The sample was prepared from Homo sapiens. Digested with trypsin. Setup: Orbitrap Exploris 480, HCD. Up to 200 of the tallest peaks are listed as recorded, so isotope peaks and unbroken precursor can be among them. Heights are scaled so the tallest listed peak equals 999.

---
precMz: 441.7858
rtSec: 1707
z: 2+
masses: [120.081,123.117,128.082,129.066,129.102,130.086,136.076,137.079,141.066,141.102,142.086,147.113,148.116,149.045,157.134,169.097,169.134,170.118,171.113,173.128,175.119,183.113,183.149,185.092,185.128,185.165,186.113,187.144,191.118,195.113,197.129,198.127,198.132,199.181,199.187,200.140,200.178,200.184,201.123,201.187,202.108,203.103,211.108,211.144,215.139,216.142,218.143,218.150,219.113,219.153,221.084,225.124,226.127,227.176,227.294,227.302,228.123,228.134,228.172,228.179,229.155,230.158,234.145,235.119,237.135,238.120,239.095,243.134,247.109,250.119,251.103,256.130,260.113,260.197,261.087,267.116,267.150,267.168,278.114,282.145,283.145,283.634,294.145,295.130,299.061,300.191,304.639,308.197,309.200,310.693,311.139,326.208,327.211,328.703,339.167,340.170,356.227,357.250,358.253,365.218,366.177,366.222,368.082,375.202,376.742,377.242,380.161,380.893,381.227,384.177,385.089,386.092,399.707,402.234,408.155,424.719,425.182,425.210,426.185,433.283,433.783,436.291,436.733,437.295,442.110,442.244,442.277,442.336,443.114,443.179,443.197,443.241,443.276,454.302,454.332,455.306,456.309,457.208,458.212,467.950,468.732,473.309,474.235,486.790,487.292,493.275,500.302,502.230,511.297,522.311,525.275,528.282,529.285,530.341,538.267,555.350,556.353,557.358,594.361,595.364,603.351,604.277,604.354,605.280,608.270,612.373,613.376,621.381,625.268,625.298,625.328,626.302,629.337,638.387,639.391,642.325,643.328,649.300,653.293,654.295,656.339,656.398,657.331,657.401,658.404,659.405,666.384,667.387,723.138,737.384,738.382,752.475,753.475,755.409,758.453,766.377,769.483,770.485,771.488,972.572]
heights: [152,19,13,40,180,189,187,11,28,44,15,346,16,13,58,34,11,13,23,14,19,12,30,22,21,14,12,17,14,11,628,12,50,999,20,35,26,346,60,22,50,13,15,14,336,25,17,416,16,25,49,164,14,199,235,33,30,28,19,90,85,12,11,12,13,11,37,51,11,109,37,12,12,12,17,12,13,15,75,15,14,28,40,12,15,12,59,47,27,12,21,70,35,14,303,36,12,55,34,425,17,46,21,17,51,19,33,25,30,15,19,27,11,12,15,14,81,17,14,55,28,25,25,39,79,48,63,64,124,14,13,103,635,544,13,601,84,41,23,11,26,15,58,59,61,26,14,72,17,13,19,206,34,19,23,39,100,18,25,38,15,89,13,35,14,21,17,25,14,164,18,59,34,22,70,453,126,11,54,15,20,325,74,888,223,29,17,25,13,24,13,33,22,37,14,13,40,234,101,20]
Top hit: IITTPPLK [99%]
Chemical formula: C42H75N9O11
Calculated monoisotopic mass: 881.5586 Da
Mass error: -1.8 ppm
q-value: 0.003
From protein: Apolipoprotein B-100 (APOB, P04114)
Precursor neutral mass: 881.557 Da
Order not fixed by the main ion series: none
Fragment ions:
* 199.18 = a2
* 454.30 = y4
* 147.11 = y1
* 656.40 = y6
* 227.18 = b2
* 130.09 = y1-17
* 129.10 = y1-18
* 357.25 = y3
* 308.20 = internal-PPL
* 769.48 = y7
* 555.35 = y5
* 436.29 = y4-18
* 638.39 = y6-18
* 148.12 = y1 iso1
* 328.70 = y6(2+)
* 260.20 = y2